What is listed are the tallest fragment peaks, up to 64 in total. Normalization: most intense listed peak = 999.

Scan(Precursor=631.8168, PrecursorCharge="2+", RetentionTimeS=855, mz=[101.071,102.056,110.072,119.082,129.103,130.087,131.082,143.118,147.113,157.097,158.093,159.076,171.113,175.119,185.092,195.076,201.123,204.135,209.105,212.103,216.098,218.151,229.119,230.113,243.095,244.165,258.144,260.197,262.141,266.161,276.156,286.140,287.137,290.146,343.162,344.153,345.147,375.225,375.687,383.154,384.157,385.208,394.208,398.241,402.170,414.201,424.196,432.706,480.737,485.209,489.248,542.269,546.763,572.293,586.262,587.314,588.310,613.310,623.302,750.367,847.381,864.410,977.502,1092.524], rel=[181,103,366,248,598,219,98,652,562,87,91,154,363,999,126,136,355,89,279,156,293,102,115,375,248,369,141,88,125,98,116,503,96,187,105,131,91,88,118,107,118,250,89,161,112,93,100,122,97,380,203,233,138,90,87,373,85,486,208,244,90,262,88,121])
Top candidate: GIDINHK[+58.0055]HDR
Est. probability: 35%
Neutral mass: 1261.619 Da
Annotation: y1 = 175.119 | y2 = 290.146 | y4 = 613.310 | y5 = 750.367 | y5^2+ = 375.687 | y6 = 864.410 | y6^2+ = 432.706 | y7 = 977.502 | y7^2+ = 489.248 | y8 = 1092.524 | y8^2+ = 546.763 | b2 = 171.113 | b3 = 286.140 | y1-NH3 = 158.093 | y6-NH3 = 847.381 | y6-NH3^2+ = 424.196 | y7-NH3^2+ = 480.737 | a2 = 143.118 | a3 = 258.144 | p-NH3^2+ = 623.302 | int. ID-CO = 201.123 | int. ID = 229.119 | int. DIN = 343.162 | imm(H) = 110.072

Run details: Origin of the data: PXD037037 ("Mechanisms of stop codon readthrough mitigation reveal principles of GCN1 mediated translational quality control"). Species listed for the study: Caenorhabditis elegans and Homo sapiens. Enzyme used for proteolysis: trypsin. MS/MS on Q Exactive HF, fragmentation by HCD.